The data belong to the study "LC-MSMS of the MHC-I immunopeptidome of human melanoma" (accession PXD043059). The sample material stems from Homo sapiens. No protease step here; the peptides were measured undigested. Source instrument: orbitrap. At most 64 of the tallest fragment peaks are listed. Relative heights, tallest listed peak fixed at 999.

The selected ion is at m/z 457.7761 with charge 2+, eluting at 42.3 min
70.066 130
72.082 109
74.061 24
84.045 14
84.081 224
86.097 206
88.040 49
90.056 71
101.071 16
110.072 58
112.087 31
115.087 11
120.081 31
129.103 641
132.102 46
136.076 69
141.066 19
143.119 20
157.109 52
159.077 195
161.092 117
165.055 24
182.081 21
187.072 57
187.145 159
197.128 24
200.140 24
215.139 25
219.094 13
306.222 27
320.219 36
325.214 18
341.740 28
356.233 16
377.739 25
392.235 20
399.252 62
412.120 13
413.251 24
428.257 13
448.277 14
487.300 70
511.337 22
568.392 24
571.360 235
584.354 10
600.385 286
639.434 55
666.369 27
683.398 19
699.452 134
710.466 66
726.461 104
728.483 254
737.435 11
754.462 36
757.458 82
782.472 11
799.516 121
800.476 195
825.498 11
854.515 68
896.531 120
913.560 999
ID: DAKLRGLAA
Reliability: 99%
Lower-ranked matches: none close
Chemical formula: C39H71N13O12 | Calculated monoisotopic mass: 913.5345 Da | Precursor mass error: +3.4 ppm | Intensity explained: 34% | Organism: Homo sapiens | Measured neutral mass: 913.538 Da | Residues the ladder does not order: G6-L7
Annotated peaks: 600.385 y6, 728.483 y7, 84.081 immonium K-NH3, 86.097 immonium L/I, 159.077 a2, 799.516 y8, 161.092 y2, 726.461 a7, 90.056 y1, 487.300 y5, 187.072 b2, 88.040 a1, 754.462 b7, 112.087 immonium R-NH3, 377.739 b7^2+, 413.251 b8^2+, 356.233 y7-NH3^2+, 428.257 b4, 825.498 b8, 737.435 b7-NH3, 584.354 b5